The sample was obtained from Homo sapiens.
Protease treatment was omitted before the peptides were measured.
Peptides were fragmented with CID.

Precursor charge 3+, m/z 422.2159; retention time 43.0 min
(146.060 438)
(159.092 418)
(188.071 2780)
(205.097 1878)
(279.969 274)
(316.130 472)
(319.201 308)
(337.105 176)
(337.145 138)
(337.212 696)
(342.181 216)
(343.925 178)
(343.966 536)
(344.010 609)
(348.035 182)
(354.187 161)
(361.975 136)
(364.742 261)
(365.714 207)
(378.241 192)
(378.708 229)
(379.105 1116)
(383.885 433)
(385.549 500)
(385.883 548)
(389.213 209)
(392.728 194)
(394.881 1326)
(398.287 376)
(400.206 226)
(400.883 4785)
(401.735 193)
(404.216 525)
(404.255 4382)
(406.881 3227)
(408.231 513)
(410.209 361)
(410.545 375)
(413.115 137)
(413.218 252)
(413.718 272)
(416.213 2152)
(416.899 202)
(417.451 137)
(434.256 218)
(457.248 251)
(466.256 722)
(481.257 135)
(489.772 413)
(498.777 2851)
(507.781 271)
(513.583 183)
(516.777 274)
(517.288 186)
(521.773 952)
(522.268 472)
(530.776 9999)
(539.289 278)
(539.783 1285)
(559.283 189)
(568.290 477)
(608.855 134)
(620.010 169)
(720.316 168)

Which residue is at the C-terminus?
Tryptophan [W].

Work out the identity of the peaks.
mz,ion
530.776,b(8)^2+
400.883,parent-64^3+
416.213,parent-18^3+
205.097,y(1)
521.773,b(8)-18^2+
466.256,b(7)^2+
337.212,b(5)^2+
316.130,y(2)-18
522.268,b(8)-17^2+
159.092,W immonium
398.287,b(3)
457.248,b(7)-18^2+
392.728,b(6)-18^2+
401.735,b(6)^2+
720.316,y(5)

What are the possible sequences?
RLKM(ox)KEEEW (prob. 99%)